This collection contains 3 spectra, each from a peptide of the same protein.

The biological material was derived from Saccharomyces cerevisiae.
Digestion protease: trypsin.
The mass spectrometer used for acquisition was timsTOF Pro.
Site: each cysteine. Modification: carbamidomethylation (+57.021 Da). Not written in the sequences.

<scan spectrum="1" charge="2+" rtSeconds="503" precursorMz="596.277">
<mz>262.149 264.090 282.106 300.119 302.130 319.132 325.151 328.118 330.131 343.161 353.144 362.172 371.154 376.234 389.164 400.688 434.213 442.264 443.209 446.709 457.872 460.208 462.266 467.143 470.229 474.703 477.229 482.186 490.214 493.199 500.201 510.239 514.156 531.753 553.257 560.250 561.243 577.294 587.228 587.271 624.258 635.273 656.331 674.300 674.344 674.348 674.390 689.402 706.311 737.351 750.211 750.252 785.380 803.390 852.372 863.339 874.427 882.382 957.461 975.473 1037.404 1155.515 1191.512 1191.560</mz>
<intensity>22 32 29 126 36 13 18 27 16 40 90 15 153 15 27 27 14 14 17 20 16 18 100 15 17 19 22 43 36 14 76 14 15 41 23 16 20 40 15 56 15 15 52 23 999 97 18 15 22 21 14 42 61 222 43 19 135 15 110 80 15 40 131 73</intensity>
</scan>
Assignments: 262.149 (y_2), 300.119 (b_3-H2O), 371.154 (b_4-H2O), 389.164 (b_4), 462.266 (y_4), 500.201 (b_5-H2O), 531.753 (y_10++), 577.294 (y_5), 587.271 (precursor-H2O++), 656.331 (y_6-H2O), 674.348 (y_6), 785.380 (y_7-H2O), 803.390 (y_7), 874.427 (y_8), 957.461 (y_9-H2O), 975.473 (y_9)
Proposed peptides:
  ESTAEPDSLSR (confidence 99%)

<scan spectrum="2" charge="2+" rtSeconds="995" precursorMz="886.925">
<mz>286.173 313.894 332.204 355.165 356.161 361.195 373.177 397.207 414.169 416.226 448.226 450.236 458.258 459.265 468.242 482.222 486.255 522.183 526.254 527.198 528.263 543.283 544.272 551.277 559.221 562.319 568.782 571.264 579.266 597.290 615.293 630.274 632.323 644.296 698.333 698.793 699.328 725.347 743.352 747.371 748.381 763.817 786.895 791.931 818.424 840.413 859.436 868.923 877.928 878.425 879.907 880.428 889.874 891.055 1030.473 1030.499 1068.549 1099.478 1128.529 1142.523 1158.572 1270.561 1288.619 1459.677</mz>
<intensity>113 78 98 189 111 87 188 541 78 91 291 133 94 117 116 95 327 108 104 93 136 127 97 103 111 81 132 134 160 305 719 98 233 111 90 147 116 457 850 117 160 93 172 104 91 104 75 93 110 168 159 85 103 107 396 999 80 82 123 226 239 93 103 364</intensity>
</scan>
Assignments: 286.173 (a_3), 361.195 (y_2), 397.207 (b_4-H2O), 448.226 (y_3), 458.258 (a_5), 468.242 (b_5-H2O), 486.255 (b_5), 571.264 (y_10-NH3++), 597.290 (b_6-H2O), 615.293 (b_6), 644.296 (y_11++), 725.347 (b_7-H2O), 743.352 (b_7), 747.371 (y_6), 786.895 (y_14++), 818.424 (y_7), 840.413 (b_8), 877.928 (precursor-H2O++), 878.425 (precursor-NH3++), 1030.499 (y_9), 1158.572 (y_10), 1270.561 (y_11-NH3), 1459.677 (y_13)
Proposed peptides:
  EALTAEQPDAGELSWR (confidence 99%)

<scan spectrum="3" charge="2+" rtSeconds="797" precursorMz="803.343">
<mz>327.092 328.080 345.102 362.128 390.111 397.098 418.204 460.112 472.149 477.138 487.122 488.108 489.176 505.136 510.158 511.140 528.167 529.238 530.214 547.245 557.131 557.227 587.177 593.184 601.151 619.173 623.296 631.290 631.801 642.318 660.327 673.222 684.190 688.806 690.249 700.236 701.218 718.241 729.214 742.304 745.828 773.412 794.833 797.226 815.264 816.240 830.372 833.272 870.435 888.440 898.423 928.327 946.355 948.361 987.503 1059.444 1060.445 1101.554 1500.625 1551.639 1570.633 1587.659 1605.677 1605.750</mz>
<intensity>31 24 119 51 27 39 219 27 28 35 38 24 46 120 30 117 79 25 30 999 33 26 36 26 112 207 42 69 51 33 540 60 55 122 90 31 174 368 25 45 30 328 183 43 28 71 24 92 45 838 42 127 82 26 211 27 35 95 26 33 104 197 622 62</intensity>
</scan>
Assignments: 327.092 (b_3-H2O), 328.080 (b_3-NH3), 345.102 (b_3), 418.204 (y_3), 477.138 (a_4), 487.122 (b_4-H2O), 488.108 (b_4-NH3), 489.176 (int(DCNV)), 505.136 (b_4), 529.238 (y_4-H2O), 530.214 (y_4-NH3), 547.245 (y_4), 619.173 (b_5), 631.290 (y_10++), 642.318 (y_5-H2O), 660.327 (y_5), 688.806 (y_11++), 690.249 (a_6), 700.236 (b_6-H2O), 701.218 (b_6-NH3), 718.241 (b_6), 745.828 (y_12++), 773.412 (y_6), 794.833 (precursor-NH3++), 815.264 (b_7-H2O), 816.240 (b_7-NH3), 833.272 (b_7), 870.435 (y_7-H2O), 888.440 (y_7), 946.355 (b_8), 987.503 (y_8), 1059.444 (b_9), 1060.445 (b_9 isotope), 1101.554 (y_9), 1605.677 (precursor)
Proposed peptides:
  DNDCNVDLIENER (confidence 99%)

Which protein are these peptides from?
Nucleus-vacuole junction protein 1 (NVJ1, P38881).

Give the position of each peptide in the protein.
EALTAEQPDAGELSWR (62-77), DNDCNVDLIENER (124-136), ESTAEPDSLSR (249-259).

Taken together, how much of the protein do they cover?
12% of the protein: 40 of 321 residues.